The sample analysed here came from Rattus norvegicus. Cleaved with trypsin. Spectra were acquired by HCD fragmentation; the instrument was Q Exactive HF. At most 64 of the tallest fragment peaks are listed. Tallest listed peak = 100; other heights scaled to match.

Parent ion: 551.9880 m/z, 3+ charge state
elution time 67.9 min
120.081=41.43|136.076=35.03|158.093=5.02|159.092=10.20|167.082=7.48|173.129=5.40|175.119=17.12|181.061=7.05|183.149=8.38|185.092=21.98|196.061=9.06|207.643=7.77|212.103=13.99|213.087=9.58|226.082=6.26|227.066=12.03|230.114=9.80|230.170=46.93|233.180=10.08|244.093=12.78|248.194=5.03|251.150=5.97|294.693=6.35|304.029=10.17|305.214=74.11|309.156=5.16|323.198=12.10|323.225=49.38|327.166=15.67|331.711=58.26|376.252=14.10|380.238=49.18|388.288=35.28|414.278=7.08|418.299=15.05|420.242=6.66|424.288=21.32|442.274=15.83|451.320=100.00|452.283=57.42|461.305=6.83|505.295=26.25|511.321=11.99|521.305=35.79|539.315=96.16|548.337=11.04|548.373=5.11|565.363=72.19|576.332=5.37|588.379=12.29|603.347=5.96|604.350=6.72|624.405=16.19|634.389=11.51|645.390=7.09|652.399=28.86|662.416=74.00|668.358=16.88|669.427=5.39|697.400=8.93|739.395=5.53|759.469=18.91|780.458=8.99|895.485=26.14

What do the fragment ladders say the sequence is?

The 3+ precursor ion, m/z 551.9880, has neutral mass 1652.942 Da.

In the y series, reading runs from the C-terminus and begins at water plus a proton (19.018):
y1 451.320: +432.302 = K(+304.21)
y2 565.363: +114.043 = N
y3 662.416: +97.053 = P
y4 759.469: +97.053 = P
What is left from the last y ion to MH+: 894.48 = a gap, left open

b series, N-terminal end first, starting from the mass of a proton (1.007):
b1 452.283: +451.276 = F with the terminal +304.21
b2 539.315: +87.032 = S
b3 652.399: +113.084 = L/I
b4 780.458: +128.059 = Q
b5 895.485: +115.027 = D

So the match is (tmtpro)-FSLQDPPNK(tmtpro), and its mass works out to 1652.938 Da. These steps cannot tell L from I.

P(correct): 99%
Ions assigned: 451.320 y1+, 565.363 y2+, 662.416 y3+, 331.711 y3++, 759.469 y4+, 380.238 y4++, 452.283 b1+, 539.315 b2+, 652.399 b3+, 780.458 b4+, 895.485 b5+, 548.337 y2-NH3+, 645.390 y3-NH3+, 323.198 y3-NH3++, 521.305 b2-H2O+, 634.389 b3-H2O+, 424.288 a1+, 511.321 a2+, 624.405 a3+, 185.092 internal DP-CO, 212.103 internal PN, 213.087 internal DP, 244.093 internal QD, 309.156 internal PPN, 120.081 F immonium, 305.214 cleaved tag